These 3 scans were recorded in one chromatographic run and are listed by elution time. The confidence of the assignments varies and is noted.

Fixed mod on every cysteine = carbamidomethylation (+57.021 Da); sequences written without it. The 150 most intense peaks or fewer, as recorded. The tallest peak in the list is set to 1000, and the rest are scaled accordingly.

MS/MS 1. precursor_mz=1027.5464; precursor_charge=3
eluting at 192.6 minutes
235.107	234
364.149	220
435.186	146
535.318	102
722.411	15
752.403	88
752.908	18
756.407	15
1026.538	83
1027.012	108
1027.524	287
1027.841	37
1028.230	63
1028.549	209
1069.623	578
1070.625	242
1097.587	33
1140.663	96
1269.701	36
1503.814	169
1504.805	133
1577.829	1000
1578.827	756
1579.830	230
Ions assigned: no assignments
Shortlist: none found

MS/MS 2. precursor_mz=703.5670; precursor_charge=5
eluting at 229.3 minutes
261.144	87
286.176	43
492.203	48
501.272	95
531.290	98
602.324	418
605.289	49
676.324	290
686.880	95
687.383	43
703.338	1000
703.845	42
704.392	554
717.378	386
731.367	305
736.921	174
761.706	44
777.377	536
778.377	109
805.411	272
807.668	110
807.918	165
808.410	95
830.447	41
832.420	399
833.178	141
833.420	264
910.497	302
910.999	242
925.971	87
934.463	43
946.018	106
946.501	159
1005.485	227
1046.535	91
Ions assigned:
- y4, 531.290
- y5, 602.324
- y6, 731.367
- y7, 832.420
- y9, 1046.535
- b3, 286.176
- y15-NH3^2, 807.918
- y7 13C, 833.420
Shortlist:
1) ALTPEVFAEKVEAEMVHLRGGTTTLTEAEVQR picked at isotope +1 - toss-up, 60%

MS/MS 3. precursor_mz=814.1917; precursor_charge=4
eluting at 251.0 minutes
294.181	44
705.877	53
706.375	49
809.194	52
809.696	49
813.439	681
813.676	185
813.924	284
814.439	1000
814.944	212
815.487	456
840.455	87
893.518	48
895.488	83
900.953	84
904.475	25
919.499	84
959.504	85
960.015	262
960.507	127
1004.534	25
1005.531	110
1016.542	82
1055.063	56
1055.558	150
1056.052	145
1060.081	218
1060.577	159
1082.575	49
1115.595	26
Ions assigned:
- y2, 294.181
- y8, 840.455
- y10, 1082.575
- y16^2, 919.499
- y18^2, 1004.534
- y19^2, 1055.063
- b10, 1005.531
- p-NH3^4, 809.194
- y19^2 13C, 1055.558
- y19^2 13C2, 1056.052
Shortlist:
1) AGVELAHDVLHTGLAWEKLQELGAFTAVFK picked at isotope +3 - toss-up, 60%

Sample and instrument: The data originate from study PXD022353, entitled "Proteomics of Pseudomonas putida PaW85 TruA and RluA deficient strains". The sample is from Pseudomonas putida KT2440. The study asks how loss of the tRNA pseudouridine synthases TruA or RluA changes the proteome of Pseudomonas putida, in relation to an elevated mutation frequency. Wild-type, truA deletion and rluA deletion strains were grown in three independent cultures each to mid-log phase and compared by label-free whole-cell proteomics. Protease for the digest: trypsin. MS/MS acquired on LTQ Orbitrap XL.